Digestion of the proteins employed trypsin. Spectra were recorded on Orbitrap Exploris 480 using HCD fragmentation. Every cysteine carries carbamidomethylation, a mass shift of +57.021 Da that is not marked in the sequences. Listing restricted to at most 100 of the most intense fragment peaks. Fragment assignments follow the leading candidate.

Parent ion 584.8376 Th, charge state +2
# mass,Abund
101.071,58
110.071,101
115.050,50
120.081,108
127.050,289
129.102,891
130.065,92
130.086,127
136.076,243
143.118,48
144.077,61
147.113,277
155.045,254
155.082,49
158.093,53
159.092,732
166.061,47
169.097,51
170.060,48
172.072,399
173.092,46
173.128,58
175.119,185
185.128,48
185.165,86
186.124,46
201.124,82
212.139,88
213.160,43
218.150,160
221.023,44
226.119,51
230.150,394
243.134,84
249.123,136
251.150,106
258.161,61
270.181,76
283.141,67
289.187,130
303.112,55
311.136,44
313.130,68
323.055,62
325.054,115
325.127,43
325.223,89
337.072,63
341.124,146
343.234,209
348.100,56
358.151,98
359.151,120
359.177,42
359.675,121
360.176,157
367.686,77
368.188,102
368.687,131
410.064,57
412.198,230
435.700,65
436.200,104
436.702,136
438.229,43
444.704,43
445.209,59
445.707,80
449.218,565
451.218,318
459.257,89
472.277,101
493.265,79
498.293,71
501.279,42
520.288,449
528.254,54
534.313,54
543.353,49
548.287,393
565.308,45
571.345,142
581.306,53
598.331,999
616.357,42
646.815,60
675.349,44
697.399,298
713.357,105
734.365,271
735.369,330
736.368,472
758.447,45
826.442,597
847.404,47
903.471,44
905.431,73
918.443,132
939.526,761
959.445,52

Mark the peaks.
m/z 175.119: y1 +R
m/z 501.279: y4 +PQT
m/z 598.331: y5 +P
m/z 697.399: y6 +V
m/z 826.442: y7 +E
m/z 939.526: y8 +I
m/z 534.313: y9(2+) +K
m/z 230.150: b2 +TK
m/z 343.234: b3 +I
m/z 472.277: b4 +E
m/z 571.345: b5 +V
m/z 158.093: y1-17
m/z 581.306: y5-17
m/z 212.139: b2-18
m/z 325.223: b3-18
m/z 543.353: a5
m/z 101.071: immonium Q

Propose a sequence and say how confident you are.
1. TKIEVPPQTR: 0.99

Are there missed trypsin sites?
After K2; 1 in total.

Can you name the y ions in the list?
y1, y4, y5, y6, y7, y8 and y9.

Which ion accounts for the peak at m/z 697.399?
That peak, m/z 697.399, is y6: the last 6 residues (VPPQTR), charge 1+.